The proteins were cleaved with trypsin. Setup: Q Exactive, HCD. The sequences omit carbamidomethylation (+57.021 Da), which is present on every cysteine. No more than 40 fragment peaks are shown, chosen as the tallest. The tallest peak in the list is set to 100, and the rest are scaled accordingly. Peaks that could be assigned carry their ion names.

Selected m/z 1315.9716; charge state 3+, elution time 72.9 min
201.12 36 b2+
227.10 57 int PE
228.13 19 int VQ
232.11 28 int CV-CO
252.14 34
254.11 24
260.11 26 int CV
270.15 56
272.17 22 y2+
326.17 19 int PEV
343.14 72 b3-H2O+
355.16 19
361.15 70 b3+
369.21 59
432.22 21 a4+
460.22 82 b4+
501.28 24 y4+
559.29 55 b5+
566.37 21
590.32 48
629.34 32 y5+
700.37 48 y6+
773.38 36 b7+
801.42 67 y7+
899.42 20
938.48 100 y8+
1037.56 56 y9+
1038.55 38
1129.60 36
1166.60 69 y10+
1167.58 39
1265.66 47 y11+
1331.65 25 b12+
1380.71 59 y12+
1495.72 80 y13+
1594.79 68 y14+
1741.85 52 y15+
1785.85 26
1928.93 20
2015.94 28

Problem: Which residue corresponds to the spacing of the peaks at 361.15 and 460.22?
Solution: Difference 99.07, in line with valine (V) (residue mass 99.07).

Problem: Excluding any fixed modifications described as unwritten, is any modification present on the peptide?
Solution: Nope.

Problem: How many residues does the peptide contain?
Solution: 34 amino acid residues.

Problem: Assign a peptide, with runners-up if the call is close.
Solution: VTCVVVDISKDDPEVQFSWFVDDVEVHTAQTQPR (0.99)

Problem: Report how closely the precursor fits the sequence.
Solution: Expected m/z 1315.9703; deviation +1.0 ppm.

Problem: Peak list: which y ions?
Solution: y2, y4, y5, y6, y7, y8, y9, y10, y11, y12, y13, y14 and y15.

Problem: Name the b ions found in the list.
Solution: b2, b3, b4, b5, b7 and b12.

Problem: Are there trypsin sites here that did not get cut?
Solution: The peptide has 1, after K10.